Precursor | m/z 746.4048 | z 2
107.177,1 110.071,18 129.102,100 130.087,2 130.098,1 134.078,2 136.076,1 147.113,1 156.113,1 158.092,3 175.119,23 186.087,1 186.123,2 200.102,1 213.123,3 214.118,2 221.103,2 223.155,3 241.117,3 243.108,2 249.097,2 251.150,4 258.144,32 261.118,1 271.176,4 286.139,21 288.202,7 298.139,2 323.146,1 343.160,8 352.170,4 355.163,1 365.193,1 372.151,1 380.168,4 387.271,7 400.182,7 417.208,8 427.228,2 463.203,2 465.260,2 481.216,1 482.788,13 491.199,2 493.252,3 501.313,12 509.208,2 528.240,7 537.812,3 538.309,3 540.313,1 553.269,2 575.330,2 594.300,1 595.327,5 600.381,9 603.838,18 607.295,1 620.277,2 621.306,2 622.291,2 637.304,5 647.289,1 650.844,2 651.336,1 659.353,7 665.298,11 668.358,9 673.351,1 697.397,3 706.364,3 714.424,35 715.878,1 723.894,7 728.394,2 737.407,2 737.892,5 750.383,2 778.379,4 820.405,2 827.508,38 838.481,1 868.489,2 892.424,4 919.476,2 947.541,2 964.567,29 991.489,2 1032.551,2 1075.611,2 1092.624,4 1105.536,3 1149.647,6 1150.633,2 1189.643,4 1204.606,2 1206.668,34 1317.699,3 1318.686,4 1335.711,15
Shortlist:
1. [Carbamidomethyl]-VEGGQHLNVNVLR (85%)
Modified residues: carbamidomethylation on the N-terminus | Mass error: -0.2 ppm | Intensity explained: 86% | Bonds covered: 12 of 12 | Source protein: Autonomous glycyl radical cofactor (grcA, P68067) | Location: 67-79 | Organism: Escherichia coli | Measured neutral mass: 1490.795 Da
Fragment annotation:
  110.071 immonium H
  129.102 a1
  158.092 y1-NH3
  175.119 y1
  186.087 internal GQ
  186.123 internal NV-CO
  214.118 internal NV
  223.155 internal HL-CO
  243.108 internal GGQ
  251.150 internal HL
  258.144 a2
  271.176 y2-NH3
  286.139 b2
  288.202 y2
  323.146 internal GQH
  343.160 b3
  365.193 internal HLN
  372.151 internal EGGQ
  380.168 internal GGQH
  387.271 y3
  400.182 b4
  427.228 internal NVNV
  482.788 y8 2+
  493.252 internal QHLN
  501.313 y4
  528.240 b5
  538.309 y9-NH3 2+
  553.269 b10 2+
  575.330 y10 2+
  595.327 y11-NH3 2+
  600.381 y5
  603.838 y11 2+
  637.304 a6
  647.289 b6-H2O
  659.353 b12 2+
  665.298 b6
  668.358 y12 2+
  697.397 y6-NH3
  714.424 y6
  737.892 p-NH3 2+
  750.383 a7
  778.379 b7
  827.508 y7
  892.424 b8
  947.541 y8-NH3
  964.567 y8
  991.489 b9
  1092.624 y9
  1105.536 b10
  1149.647 y10
  1189.643 y11-NH3
  1204.606 b11
  1206.668 y11
  1317.699 b12
  1318.686 y12-NH3
  1335.711 y12

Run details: In terms of species, the sample is from Escherichia coli. For digestion, trypsin was used. Setup: Q Exactive, HCD.